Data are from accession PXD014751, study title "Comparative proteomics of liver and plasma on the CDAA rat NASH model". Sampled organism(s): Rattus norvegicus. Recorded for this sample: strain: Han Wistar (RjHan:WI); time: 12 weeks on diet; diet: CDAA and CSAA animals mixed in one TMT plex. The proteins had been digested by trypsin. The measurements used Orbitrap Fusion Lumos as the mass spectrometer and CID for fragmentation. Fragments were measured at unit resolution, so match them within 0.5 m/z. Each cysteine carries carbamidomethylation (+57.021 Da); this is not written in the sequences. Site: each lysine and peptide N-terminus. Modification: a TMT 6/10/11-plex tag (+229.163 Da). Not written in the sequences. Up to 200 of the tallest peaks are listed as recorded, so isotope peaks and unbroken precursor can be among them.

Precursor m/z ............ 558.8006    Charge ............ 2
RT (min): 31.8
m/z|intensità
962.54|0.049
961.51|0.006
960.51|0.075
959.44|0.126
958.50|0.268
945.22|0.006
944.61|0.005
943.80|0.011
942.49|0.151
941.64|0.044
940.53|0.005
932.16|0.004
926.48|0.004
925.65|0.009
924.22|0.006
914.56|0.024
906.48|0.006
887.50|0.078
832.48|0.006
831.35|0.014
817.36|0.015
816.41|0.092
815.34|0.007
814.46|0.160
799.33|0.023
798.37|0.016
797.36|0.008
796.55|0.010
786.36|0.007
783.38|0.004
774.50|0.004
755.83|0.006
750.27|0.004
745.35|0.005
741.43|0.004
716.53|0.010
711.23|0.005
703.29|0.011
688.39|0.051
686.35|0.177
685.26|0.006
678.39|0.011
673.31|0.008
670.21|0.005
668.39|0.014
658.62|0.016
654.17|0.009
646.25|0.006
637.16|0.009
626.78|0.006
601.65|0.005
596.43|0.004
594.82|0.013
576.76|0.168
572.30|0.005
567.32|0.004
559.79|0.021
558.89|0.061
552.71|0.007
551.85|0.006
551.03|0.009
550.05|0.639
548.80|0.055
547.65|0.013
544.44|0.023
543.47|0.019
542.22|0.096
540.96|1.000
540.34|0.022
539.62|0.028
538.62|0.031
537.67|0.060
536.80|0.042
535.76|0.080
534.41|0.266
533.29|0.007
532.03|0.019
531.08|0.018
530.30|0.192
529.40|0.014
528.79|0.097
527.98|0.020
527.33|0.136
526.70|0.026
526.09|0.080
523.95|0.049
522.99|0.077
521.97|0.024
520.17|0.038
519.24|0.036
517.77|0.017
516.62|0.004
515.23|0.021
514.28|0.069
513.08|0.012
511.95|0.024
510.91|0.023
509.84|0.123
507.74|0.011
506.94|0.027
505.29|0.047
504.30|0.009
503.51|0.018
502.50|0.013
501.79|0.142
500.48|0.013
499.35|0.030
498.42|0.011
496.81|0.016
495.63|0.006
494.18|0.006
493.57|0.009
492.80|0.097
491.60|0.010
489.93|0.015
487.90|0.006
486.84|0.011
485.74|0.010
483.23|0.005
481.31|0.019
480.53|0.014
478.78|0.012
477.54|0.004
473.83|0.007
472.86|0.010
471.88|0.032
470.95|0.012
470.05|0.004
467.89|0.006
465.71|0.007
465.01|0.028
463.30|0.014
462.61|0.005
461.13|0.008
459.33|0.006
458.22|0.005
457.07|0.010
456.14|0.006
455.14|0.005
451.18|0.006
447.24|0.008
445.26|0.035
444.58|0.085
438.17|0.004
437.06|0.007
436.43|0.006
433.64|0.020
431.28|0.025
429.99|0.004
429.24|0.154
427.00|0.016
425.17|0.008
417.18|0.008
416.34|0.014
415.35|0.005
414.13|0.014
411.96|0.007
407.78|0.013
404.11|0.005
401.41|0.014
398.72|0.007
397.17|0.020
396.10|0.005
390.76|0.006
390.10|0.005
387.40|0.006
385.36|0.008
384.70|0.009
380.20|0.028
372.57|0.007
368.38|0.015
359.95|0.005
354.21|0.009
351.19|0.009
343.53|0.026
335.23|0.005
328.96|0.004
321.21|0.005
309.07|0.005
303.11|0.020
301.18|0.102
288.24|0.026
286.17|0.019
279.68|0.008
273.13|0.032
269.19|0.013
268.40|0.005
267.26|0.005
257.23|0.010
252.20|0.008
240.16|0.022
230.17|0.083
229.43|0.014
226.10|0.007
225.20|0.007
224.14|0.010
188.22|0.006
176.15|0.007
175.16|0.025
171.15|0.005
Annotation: 175.16 is y1 +R; 303.11 is y2 +Q; 431.28 is y3 +Q; 688.39 is y5 +EQ; 816.41 is y6 +Q; 301.18 is b1 +A; 429.24 is b2 +Q; 686.35 is b4 +EQ; 814.46 is b5 +Q; 942.49 is b6 +Q; 542.22 is y4-NH3; 799.33 is y6-NH3; 540.34 is b3-H2O; 273.13 is a1; 530.30 is a3; 550.05 is p-H2O++; 815.34 is b5 M+1; 817.36 is y6 M+1
Sequence: AQEQQQR (strong)
PTMs: only the fixed ones; Precursor error: -1.8 ppm; Explained intensity: 28%; Bond coverage: 5 of 6; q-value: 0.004; Protein: Ribosome-binding protein 1 (Rrbp1, F1M853); Position in protein: 958-964; Organism: Rattus norvegicus; Observed mass: 1115.587 Da